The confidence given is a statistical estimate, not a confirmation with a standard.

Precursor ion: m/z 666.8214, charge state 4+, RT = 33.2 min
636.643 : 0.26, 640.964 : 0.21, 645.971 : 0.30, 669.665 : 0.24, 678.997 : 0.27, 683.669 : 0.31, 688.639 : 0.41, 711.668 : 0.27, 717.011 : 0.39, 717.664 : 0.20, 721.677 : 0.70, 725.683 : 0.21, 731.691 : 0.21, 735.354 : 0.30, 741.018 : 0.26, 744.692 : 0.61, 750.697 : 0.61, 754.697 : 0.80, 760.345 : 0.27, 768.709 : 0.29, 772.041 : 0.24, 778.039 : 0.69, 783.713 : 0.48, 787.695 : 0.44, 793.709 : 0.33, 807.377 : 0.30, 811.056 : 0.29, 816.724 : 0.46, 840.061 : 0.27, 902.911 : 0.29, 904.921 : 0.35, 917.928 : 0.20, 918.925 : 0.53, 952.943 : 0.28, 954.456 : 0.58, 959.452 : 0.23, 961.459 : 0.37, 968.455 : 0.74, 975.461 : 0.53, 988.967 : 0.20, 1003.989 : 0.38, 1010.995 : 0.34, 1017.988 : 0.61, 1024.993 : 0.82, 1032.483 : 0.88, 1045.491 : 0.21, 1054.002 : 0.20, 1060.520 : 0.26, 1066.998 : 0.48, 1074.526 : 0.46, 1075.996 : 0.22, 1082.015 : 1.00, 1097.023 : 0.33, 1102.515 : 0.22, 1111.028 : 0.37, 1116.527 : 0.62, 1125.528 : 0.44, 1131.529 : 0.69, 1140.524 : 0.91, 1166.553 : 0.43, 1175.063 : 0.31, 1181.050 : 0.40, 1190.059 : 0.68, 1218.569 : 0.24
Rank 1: unknown
Observed mass: 2663.256 Da

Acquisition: In terms of species, the sample is from Arabidopsis thaliana. Protease: trypsin. The mass spectrometer used for acquisition was Q Exactive.